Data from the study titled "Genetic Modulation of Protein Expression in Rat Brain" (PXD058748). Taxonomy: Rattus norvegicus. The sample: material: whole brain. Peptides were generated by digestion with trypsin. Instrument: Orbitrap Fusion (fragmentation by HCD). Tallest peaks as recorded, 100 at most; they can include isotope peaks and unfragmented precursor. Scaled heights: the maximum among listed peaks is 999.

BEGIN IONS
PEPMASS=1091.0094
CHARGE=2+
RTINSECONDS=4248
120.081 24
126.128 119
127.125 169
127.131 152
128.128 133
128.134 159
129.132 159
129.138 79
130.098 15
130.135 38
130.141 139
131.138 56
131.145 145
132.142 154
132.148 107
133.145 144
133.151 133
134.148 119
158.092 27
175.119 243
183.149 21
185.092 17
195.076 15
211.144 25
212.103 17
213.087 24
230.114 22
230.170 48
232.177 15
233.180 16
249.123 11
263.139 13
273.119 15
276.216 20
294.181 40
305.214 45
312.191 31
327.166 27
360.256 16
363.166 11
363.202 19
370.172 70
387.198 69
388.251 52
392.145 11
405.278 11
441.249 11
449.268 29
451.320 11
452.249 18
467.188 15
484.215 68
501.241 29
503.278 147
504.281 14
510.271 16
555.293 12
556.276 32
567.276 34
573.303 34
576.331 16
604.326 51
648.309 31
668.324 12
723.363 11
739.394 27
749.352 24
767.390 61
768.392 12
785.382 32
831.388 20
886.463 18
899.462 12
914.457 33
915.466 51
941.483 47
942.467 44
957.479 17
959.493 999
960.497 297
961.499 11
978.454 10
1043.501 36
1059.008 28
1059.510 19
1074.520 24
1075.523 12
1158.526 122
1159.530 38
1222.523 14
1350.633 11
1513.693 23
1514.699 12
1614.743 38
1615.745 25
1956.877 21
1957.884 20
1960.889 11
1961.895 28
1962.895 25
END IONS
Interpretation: [+304.2071]-M[+15.9949]DTYFEDPLTFNPDR
How sure: 0.99
Modified residues: a TMTpro tag on the N-terminus and oxidation on M1
Formula: C91[13C]7H142N20[15N]2O32S
Calculated mass: 2180.0057 Da
Intensity explained: 88%
Neutral mass: 2180.004 Da
Peak annotations: 175.119 -> y1 | 387.198 -> y3 | 501.241 -> y4 | 648.309 -> y5 | 749.352 -> y6 | 959.493 -> y8 | 1074.520 -> y9 | 1350.633 -> y11 | 1513.693 -> y12 | 1614.743 -> y13 | 452.249 -> b1 | 567.276 -> b2 | 668.324 -> b3 | 831.388 -> b4 | 978.454 -> b5 | 1222.523 -> b7 | 158.092 -> y1-NH3 | 273.119 -> y2-NH3 | 370.172 -> y3-NH3 | 484.215 -> y4-NH3 | 941.483 -> y8-H2O | 942.467 -> y8-NH3 | 503.278 -> b2-CH4SO | 604.326 -> b3-CH4SO | 767.390 -> b4-CH4SO | 914.457 -> b5-CH4SO | 1043.501 -> b6-CH4SO | 1158.526 -> b7-CH4SO | 1059.008 -> prec-CH4SO++ | 183.149 -> int(PL-CO) | 185.092 -> int(DP-CO) | 211.144 -> int(PL) | 212.103 -> int(NP) | 213.087 -> int(DP) | 249.123 -> int(TF) | 294.181 -> int(PLT-H2O) | 312.191 -> int(PLT) | 363.166 -> int(TFN) | 392.145 -> int(FED) | 573.303 -> int(PLTFN) | 120.081 -> imm(F) | 305.214 -> cleaved tag | 126.128 -> reporter ion | 127.125 -> reporter ion | 127.131 -> reporter ion | 128.128 -> reporter ion | 128.134 -> reporter ion | 129.132 -> reporter ion | 129.138 -> reporter ion | 130.135 -> reporter ion | 130.141 -> reporter ion | 131.138 -> reporter ion | 131.145 -> reporter ion | 132.142 -> reporter ion | 132.148 -> reporter ion | 133.145 -> reporter ion | 133.151 -> reporter ion | 134.148 -> reporter ion | 504.281 -> b2-CH4SO M+1 | 768.392 -> b4-CH4SO M+1 | 960.497 -> y8 M+1 | 961.499 -> y8 M+2 | 1059.510 -> prec-CH4SO++ M+1 | 1075.523 -> y9 M+1 | 1159.530 -> b7-CH4SO M+1 | 1514.699 -> y12 M+1 | 1615.745 -> y13 M+1